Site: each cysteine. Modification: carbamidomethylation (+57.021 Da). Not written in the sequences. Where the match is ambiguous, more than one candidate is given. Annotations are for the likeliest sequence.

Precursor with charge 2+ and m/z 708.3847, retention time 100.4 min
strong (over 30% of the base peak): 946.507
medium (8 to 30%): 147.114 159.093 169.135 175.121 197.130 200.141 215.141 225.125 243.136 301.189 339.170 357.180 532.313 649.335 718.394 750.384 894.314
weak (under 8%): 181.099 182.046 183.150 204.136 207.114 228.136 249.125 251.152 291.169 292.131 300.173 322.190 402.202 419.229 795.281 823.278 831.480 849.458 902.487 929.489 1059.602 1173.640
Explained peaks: 169.14 (internal PV-CO); 175.12 (y1); 197.13 (internal PV); 200.14 (internal LN-CO); 215.14 (a2); 225.13 (b2-H2O); 228.14 (internal LN); 243.14 (b2); 322.19 (y2); 339.17 (b3-H2O); 357.18 (b3); 649.34 (y5); 750.38 (y6); 849.46 (y7); 929.49 (y8-NH3); 946.51 (y8); 1173.64 (y10)
Best candidate: ELNLPVTPTEFR, high
Mods: none
Monoisotopic mass: 1414.7456 Da
Explained intensity: 64%
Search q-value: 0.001
Protein: Pseudouridine-5'-phosphatase (A0A8R2ANG6)
Residues the ladder does not order: E1-L2, P8-E10

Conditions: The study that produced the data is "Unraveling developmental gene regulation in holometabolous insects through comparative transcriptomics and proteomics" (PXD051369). The sample comes from Bombyx mori. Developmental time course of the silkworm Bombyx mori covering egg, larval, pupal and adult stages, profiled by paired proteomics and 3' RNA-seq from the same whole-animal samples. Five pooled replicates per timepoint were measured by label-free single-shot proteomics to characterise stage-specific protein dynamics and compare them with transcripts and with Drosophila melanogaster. Sample details: material: whole animal; time: egg, freshly laid (white); stage: egg. Digestion: trypsin. Measured on Orbitrap Exploris 480 (HCD).